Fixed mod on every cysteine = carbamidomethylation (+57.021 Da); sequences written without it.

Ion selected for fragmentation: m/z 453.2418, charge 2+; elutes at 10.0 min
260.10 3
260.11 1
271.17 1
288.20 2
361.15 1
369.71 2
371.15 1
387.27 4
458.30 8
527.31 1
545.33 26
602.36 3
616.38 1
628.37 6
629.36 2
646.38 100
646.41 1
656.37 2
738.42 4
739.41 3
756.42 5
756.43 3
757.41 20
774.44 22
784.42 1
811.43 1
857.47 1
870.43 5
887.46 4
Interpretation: MQTSAVIR
How sure: 99%
Theoretical neutral mass: 904.4800 Da | Error: -12.1 ppm | Matched intensity: 84% | Neutral mass: 904.469 Da
Identified fragments: b(2) = 260.11 | y(2)-NH3 = 271.17 | y(2) = 288.20 | b(3) = 361.15 | y(3) = 387.27 | y(4) = 458.30 | y(5) = 545.33 | y(6)-H2O = 628.37 | y(6)-NH3 = 629.36 | y(6) = 646.38 | y(7)-H2O = 756.43 | y(7)-NH3 = 757.41 | y(7) = 774.44

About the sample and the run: Proteins were subjected to digestion with trypsin.